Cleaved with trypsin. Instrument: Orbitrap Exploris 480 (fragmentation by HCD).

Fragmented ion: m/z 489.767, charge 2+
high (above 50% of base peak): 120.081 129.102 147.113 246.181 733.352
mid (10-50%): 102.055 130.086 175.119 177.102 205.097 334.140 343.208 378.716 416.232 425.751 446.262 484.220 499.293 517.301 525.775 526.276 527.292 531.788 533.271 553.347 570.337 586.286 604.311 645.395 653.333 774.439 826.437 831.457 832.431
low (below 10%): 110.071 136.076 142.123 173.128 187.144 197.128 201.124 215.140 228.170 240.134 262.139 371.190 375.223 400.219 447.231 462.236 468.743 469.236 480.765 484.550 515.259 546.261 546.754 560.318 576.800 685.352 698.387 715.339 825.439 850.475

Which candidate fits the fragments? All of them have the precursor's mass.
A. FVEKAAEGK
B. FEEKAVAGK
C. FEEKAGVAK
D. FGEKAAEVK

FGEKAAEVK, candidate D.

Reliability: 0.99
Annotated peaks:
147.11 → y1+
246.18 → y2+
375.22 → y3+
446.26 → y4+
517.30 → y5+
645.40 → y6+
774.44 → y7+
831.46 → y8+
416.23 → y8++
205.10 → b2+
334.14 → b3+
462.24 → b4+
533.27 → b5+
604.31 → b6+
733.35 → b7+
129.10 → y1-H2O+
130.09 → y1-NH3+
228.17 → y2-H2O+
499.29 → y5-H2O+
378.72 → y7-H2O++
515.26 → b5-H2O+
715.34 → b7-H2O+
177.10 → a2+
480.77 → precursor-H2O++
371.19 → internal AAEV
400.22 → internal EKAA
102.06 → imm(E)
120.08 → imm(F)